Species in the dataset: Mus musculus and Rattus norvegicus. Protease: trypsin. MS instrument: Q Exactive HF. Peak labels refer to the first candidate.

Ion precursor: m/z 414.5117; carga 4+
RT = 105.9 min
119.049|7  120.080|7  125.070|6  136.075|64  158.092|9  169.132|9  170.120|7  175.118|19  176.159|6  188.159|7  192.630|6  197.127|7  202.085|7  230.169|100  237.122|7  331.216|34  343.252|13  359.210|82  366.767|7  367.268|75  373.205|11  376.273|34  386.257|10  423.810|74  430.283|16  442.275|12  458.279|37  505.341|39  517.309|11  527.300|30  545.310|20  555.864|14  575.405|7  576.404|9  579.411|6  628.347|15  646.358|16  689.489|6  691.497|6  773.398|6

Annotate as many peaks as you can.
376.27  y1 +K[TMT6plex]
367.27  y2(2+) +K[TMT6plex]
423.81  y3(2+) +I
505.34  y4(2+) +Y
555.86  y5(2+) +T
359.21  b1 +[TMT6plex]-E
458.28  b2 +V
545.31  b3 +S
646.36  b4 +T
527.30  b3-H2O
628.35  b4-H2O
331.22  a1
430.28  a2
136.08  imm. Y
230.17  intact tag

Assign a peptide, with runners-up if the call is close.
[TMT6plex]-EVSTYIK[TMT6plex]K[TMT6plex] [0.99]

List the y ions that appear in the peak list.
y1, y2, y3, y4 and y5.

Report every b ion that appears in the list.
b1, b2, b3 and b4.

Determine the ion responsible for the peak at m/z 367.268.
At m/z 367.268 the ion is y2(2+), which denotes the last 2 residues (KK), charge 2+.

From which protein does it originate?
Elongation factor 1-alpha 1 (Eef1a1, P10126, Mus musculus), residues 173 to 180 (other genes whose proteins hold it: 3).